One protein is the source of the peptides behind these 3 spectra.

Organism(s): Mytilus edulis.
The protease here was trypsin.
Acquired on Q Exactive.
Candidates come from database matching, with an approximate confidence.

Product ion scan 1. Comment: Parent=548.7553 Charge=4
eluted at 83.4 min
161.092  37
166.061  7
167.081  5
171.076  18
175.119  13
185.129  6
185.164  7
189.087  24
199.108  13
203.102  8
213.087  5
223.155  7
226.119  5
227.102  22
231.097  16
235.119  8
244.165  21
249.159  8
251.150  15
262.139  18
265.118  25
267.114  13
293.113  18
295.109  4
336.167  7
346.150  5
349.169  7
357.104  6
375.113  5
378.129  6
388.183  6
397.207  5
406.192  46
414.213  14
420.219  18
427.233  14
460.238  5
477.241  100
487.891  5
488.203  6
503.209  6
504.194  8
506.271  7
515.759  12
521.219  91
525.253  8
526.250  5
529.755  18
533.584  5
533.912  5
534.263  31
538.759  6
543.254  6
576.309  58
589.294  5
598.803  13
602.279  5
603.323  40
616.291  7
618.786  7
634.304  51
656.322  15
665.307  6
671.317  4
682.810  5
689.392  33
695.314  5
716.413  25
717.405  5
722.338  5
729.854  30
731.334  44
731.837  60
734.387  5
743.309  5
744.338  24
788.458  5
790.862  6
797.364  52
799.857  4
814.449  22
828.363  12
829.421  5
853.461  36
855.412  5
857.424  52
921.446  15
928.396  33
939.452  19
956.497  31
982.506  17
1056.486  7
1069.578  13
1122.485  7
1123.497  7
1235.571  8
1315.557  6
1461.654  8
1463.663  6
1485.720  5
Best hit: STEYIHPEIGHMYLN[+0.9840]GSDK
Estimated confidence: 99%
Matched peaks: 477.241 int(IHPE), 521.219 y5, 797.364 y7, 634.304 y6, 406.192 y4, 731.334 b6, 161.092 a2, 928.396 y8, 534.263 int(PEIGH), 189.087 b2, 262.139 y2, 171.076 b2-H2O, 414.213 int(YIH), 504.194 y5-NH3, 1461.654 y13, 1235.571 y11, 616.291 y6-H2O, 1123.497 y10 iso1, 1122.485 y10, 349.169 y3, 388.183 y4-H2O, 503.209 y5-H2O, 665.307 int(PEIGHM), 543.254 int(EYIH), 790.862 y14-H2O++, 487.891 y13+++, 722.338 y13-H2O++, 682.810 y12++, 375.113 int(N[+0.9840]GSD), 397.207 int(PEIG), 533.584 y14+++, 799.857 y14++

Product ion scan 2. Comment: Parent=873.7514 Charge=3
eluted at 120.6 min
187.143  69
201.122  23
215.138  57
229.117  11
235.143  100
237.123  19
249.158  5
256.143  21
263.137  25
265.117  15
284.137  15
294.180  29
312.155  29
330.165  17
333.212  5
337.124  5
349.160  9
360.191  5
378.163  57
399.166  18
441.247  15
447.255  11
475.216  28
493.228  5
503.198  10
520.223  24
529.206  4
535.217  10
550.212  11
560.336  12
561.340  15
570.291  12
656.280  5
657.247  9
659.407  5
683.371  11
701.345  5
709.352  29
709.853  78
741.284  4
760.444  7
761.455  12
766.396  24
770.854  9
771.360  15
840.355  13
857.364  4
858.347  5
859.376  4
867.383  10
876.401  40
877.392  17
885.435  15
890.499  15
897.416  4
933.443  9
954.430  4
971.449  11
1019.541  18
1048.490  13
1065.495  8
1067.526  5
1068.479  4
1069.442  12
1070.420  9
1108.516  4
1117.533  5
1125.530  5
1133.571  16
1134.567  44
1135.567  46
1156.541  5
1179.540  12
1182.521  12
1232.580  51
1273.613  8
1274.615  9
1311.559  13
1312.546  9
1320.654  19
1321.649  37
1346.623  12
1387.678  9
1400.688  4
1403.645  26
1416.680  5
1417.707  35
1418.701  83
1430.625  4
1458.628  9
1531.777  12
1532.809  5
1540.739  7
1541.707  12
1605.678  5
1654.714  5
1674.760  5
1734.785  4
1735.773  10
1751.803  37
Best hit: YVDLTYIPNHGNPSYSDIEFFK
Estimated confidence: 99%
Matched peaks: 235.143 a2, 378.163 b3, 1232.580 y10, 876.401 y15++, 1751.803 y15, 312.155 int(DLT-H2O), 294.180 y2, 1403.645 y12, 263.137 b2, 520.223 int(PNHGN), 330.165 int(DLT), 441.247 y3, 885.435 y7, 771.360 y13++ iso1, 1048.490 y8, 570.291 y4, 1346.623 y11, 683.371 y5, 550.212 int(PSYSD), 867.383 y15-H2O++, 1274.615 b11 iso1, 1387.678 b12, 349.160 int(PNH), 770.854 y13++, 1273.613 b11, 493.228 int(DLTY), 1734.785 b15

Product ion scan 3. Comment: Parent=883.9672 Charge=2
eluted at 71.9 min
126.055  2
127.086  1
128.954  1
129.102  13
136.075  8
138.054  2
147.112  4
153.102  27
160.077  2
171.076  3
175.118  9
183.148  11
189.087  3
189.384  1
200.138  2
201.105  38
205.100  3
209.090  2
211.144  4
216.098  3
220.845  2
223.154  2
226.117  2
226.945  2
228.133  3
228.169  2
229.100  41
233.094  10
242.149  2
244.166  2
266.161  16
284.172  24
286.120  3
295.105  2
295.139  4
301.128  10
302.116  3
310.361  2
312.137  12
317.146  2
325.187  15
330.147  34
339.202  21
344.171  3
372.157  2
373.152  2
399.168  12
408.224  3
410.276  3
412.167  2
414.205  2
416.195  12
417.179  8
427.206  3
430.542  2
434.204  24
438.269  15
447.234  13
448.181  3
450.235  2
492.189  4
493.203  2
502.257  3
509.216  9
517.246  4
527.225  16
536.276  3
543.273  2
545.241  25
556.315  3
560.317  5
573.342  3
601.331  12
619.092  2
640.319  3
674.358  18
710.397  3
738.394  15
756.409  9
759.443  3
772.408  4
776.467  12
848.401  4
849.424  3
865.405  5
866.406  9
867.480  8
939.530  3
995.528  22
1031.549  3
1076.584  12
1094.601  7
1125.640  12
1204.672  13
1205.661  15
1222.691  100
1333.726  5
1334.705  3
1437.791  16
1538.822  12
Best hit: PMTSQPLQPINLYHK
Estimated confidence: 99%
Matched peaks: 1222.691 y10, 229.100 b2, 201.105 a2, 330.147 b3, 545.241 b5, 284.172 y2, 995.528 y8-NH3, 339.202 int(QPL), 674.358 y5, 266.161 y2-H2O, 527.225 b5-H2O, 1437.791 y12, 1205.661 y10-NH3, 438.269 int(PINL), 738.394 int(PINLYH), 325.187 int(PIN), 129.102 y1-H2O, 447.234 y3, 399.168 b4-H2O, 601.331 int(PINLY), 1125.640 y9, 1538.822 y13, 312.137 b3-H2O, 183.148 int(PL-CO), 233.094 int(MT), 301.128 int(YH), 866.406 b8-NH3, 136.075 imm(Y), 417.179 b4, 1333.726 y11-NH3, 560.317 y4, 147.112 y1, 211.144 int(PL), 517.246 a5, 171.076 int(TS-H2O), 228.133 int(IN), 216.098 int(SQ), 205.100 int(MT-CO), 189.087 int(TS), 226.117 int(QP), 317.146 int(TSQ), 242.149 int(LQ), 200.138 int(IN-CO)

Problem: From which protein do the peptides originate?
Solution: Microtubule-associated protein futsch,Electromotor neuron-associated protein 2 (MEDL_48354, A0A8S3TQ29).

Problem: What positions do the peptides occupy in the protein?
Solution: STEYIHPEIGHMYLNGSDK (306-324), PMTSQPLQPINLYHK (369-383), YVDLTYIPNHGNPSYSDIEFFK (1302-1323).

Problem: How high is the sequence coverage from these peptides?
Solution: Of the 1413 residues in the protein, the peptides cover 56, or 4%.